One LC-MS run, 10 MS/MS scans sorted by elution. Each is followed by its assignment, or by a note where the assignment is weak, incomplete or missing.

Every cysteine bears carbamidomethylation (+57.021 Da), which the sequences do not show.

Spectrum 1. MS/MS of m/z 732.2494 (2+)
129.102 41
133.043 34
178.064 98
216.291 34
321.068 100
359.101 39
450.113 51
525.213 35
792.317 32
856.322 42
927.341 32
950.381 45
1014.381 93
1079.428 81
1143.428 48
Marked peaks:
129.102,y1-H2O
133.043,a1
321.068,b2
450.113,b3
525.213,y4
792.317,y7-CH4SO
856.322,y7
927.341,y8
950.381,y9-CH4SO
1014.381,y9
1079.428,y10-CH4SO
1143.428,y10
Match: CCESASEDCM[Oxidation]AK
ID confidence: 90%

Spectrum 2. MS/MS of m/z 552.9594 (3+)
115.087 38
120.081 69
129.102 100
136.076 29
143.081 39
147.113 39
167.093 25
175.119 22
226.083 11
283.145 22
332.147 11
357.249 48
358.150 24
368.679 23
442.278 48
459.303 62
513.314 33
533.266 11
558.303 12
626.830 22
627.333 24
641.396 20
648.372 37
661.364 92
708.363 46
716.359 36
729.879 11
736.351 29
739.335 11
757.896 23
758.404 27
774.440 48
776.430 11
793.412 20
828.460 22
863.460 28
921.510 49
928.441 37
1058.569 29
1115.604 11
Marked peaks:
115.087,a2
120.081,immonium F
136.076,immonium Y
143.081,b2
175.119,y1
627.333,b11++
708.363,y11++
757.896,y12++
758.404,y12++ isotope
793.412,y6
Match: AAVTRMSFYLLNDR
ID confidence: 40%
Next best: something else (60%)
Probably mixed in: ENSQYQPIK (2+), giving y1 147.113, y3 357.249, y5 648.372, y6 776.430, y7 863.460

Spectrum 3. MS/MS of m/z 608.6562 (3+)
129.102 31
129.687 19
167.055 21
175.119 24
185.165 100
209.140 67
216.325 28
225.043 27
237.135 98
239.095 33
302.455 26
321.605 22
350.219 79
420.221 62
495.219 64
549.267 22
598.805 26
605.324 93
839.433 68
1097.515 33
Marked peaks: nothing assigned
Match: unassigned

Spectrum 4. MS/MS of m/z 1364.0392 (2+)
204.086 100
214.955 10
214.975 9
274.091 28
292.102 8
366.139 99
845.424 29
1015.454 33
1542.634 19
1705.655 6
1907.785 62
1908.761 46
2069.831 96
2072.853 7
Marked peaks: nothing assigned
Match: no reliable match

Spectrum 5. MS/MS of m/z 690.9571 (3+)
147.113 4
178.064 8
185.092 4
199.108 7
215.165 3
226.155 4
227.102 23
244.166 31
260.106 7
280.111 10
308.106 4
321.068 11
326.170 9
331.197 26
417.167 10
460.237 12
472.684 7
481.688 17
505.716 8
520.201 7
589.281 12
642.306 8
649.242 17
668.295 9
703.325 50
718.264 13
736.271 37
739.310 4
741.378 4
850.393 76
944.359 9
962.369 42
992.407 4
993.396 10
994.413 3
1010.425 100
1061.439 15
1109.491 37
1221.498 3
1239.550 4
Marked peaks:
147.113,y1
185.092,int(SP)
199.108,int(PE-CO)
226.155,y2-H2O
227.102,int(PE)
244.166,y2
260.106,int(VC)
280.111,int(CF-CO)
308.106,int(CF)
321.068,b2
326.170,int(PEV)
331.197,y3
417.167,b7++
460.237,y4
472.684,b8-H2O++
481.688,b8++
505.716,y8++
520.201,b4
589.281,y5
649.242,b5
668.295,y11++
703.325,y6
718.264,b6-H2O
736.271,b6
850.393,y7
944.359,b8-H2O
962.369,b8
992.407,y8-H2O
993.396,y8-NH3
1010.425,y8
1061.439,b9
1109.491,y9
1221.498,y10-NH3
Match: CCKAESPEVCFNEESPK
ID confidence: 99%

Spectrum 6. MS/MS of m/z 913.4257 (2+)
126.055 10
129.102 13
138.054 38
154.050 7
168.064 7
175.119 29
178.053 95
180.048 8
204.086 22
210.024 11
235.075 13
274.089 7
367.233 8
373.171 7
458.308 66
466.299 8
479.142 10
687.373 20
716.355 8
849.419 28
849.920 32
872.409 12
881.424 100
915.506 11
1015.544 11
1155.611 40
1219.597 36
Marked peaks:
175.119,y1
235.075,b2
373.171,int(EDK)
458.308,y4
479.142,b4
687.373,y6
881.424,p-CH4SO++
1015.544,y9
1155.611,y11-CH4SO
1219.597,y11
Match: SM[Oxidation]EDKGM[Oxidation]TNINDGLLR
ID confidence: 90%

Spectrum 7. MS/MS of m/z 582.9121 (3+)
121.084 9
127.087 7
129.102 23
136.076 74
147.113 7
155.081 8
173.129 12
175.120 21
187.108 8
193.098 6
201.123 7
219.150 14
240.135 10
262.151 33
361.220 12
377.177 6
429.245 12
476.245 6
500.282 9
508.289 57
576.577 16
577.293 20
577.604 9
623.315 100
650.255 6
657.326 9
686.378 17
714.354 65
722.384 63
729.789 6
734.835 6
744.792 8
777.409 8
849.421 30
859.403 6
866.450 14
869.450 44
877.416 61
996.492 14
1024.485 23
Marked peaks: nothing assigned
Match: not identified
Part of the spectrum fits: VRGGEGTGYFVDFSVR (3+), giving y1 175.120, y3 361.220, y4 508.289, y5 623.315, b8 714.354, y6 722.384, y7 869.450, b9 877.416, b10 1024.485

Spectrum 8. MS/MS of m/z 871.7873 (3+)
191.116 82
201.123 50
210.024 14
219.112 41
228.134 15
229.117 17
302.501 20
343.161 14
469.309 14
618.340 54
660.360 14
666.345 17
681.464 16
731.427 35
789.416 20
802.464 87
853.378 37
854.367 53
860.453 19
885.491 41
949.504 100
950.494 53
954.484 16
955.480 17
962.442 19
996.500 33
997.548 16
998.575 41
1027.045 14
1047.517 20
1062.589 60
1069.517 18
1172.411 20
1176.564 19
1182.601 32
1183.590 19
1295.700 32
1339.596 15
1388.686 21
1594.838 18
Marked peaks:
469.309,int(KVQL)
618.340,y5
681.464,b6
731.427,y6
802.464,y7
949.504,y8
1062.589,y9
1388.686,b12
Match: LVKVQLSNDFDEYIM[Oxidation]AIEQTIK
ID confidence: 90%

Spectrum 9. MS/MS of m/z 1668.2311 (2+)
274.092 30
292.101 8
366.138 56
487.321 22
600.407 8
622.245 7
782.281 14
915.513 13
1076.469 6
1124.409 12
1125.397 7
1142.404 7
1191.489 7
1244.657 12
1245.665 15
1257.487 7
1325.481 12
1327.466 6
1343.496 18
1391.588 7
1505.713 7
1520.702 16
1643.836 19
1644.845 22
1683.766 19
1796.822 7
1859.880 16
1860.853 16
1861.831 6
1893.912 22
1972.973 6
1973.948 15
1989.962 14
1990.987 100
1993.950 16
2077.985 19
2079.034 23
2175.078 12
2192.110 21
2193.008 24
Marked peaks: nothing assigned
Match: not identified

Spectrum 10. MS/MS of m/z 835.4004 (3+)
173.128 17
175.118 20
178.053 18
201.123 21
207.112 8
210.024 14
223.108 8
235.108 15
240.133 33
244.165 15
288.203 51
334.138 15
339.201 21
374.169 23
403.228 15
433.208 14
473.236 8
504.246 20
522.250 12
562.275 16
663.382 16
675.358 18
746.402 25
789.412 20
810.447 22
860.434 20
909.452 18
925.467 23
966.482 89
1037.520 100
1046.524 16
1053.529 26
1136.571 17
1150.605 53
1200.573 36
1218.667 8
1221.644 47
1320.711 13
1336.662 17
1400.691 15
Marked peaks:
175.118,y1
288.203,y2
403.228,y3
663.382,y5
810.447,y6
925.467,y7
1053.529,y8
1136.571,y9-CH4SO
1200.573,y9
1400.691,y11
Match: GICVADPYEVTVM[Oxidation]QDFFIDLR
ID confidence: 90%

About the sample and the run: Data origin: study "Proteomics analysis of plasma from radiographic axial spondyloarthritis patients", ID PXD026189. Sample organism: Homo sapiens. Plasma depleted of six abundant proteins (Hu6 affinity cartridge), short SDS-PAGE migration, single band excised, trypsin digestion, label-free LC-MS/MS on Q Exactive HF. Sample details: material: depleted plasma; time: baseline; treatment: none (pre-treatment); clinical group: axial spondyloarthritis, non-responder. Digestion: trypsin. Instrument = Q Exactive HF.